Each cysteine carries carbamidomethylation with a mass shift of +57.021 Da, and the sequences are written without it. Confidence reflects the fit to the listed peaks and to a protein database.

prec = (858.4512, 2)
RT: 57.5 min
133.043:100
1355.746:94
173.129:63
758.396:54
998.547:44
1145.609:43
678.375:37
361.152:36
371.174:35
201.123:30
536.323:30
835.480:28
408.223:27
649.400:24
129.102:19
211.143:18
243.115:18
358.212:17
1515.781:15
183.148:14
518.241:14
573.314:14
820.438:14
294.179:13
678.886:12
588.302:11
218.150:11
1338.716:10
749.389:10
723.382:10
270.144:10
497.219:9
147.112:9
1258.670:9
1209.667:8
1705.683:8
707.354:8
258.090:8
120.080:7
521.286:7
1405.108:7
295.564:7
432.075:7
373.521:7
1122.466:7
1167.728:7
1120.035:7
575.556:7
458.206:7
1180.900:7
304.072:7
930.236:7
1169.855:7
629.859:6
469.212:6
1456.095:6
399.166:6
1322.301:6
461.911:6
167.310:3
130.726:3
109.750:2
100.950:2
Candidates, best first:
1. SICPLFYWLKNFK - very strong
Modified residues: only the fixed ones
Cleavages seen: 11 of 12
Measured neutral mass: 1714.888 Da
Annotated peaks:
133.043:100 <imm C(cam)>
1355.746:94 <y10>
173.129:63 <a2>
758.396:54 <y11^2>
998.547:44 <y7>
1145.609:43 <y8>
678.375:37 <y10^2>
361.152:36 <b3>
371.174:35 <int. ICP>
201.123:30 <b2>
536.323:30 <y4>
835.480:28 <y6>
408.223:27 <y3>
649.400:24 <y5>
129.102:19 <y1-H2O>
211.143:18 <int. PL>
243.115:18 <n/a>
358.212:17 <int. PLF>
1515.781:15 <y11>
183.148:14 <int. PL-CO>
518.241:14 <int. CPLF>
573.314:14 <y8^2>
820.438:14 <int. PLFYWL>
294.179:13 <y2>
678.886:12 <n/a>
588.302:11 <n/a>
218.150:11 <n/a>
1338.716:10 <y10-NH3>
749.389:10 <n/a>
723.382:10 <n/a>
270.144:10 <n/a>
497.219:9 <int. FYW>
147.112:9 <y1>
1258.670:9 <n/a>
1209.667:8 <n/a>
1705.683:8 <n/a>
707.354:8 <int. PLFYW>
258.090:8 <int. CP>
120.080:7 <imm F>
521.286:7 <n/a>
1405.108:7 <n/a>
295.564:7 <n/a>
432.075:7 <n/a>
373.521:7 <n/a>
1122.466:7 <n/a>
1167.728:7 <n/a>
1120.035:7 <n/a>
575.556:7 <n/a>
458.206:7 <b4>
1180.900:7 <n/a>
304.072:7 <n/a>
930.236:7 <n/a>
1169.855:7 <n/a>
629.859:6 <y9^2>
469.212:6 <n/a>
1456.095:6 <n/a>
399.166:6 <n/a>
1322.301:6 <n/a>
461.911:6 <n/a>
167.310:3 <n/a>
130.726:3 <n/a>
109.750:2 <n/a>
100.950:2 <n/a>

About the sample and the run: Conditions of this sample: run type: standard. Spectra were acquired by HCD fragmentation. Origin: chemical peptide synthesis.